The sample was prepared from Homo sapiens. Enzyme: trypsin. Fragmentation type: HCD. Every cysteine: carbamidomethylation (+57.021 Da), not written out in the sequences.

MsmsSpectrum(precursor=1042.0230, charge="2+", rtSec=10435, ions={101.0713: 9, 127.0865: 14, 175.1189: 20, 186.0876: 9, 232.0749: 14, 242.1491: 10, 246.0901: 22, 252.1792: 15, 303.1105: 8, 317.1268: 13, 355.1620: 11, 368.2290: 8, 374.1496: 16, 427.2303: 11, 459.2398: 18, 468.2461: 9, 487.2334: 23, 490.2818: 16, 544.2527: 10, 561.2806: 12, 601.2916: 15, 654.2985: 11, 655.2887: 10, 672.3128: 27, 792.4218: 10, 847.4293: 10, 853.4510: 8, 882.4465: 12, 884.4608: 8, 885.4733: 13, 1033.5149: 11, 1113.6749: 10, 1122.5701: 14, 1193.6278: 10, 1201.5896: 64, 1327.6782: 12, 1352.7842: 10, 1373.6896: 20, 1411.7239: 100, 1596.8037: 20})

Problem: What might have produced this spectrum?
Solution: (+43.01)-AMAGLGQPLPQEELDAMIR
How sure: firm, 99%
Runners-up: -

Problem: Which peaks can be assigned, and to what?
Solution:
- immonium Q, 101.0713
- y1, 175.1189
- int(GQ), 186.0876
- int(AGL), 242.1491
- b2, 246.0901
- b3, 317.1268
- int(PQE), 355.1620
- b4, 374.1496
- a5, 459.2398
- int(LPQE), 468.2461
- b5, 487.2334
- y4, 490.2818
- b6, 544.2527
- y10++, 601.2916
- b7-H2O, 654.2985
- b7-NH3, 655.2887
- b7, 672.3128
- y7, 847.4293
- b9, 882.4465
- parent-NH3++, 1033.5149
- y10, 1201.5896
- y12, 1411.7239
- y14, 1596.8037

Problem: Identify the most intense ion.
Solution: The peak at m/z 1411.7239 is y12: the last 12 residues (PLPQEELDAMIR), charge 1+.

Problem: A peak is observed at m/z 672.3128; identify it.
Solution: The ion b7 accounts for m/z 672.3128: the first 7 residues (AMAGLGQ), charge 1+.

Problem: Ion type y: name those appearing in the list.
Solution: y1, y4, y7, y10, y12 and y14.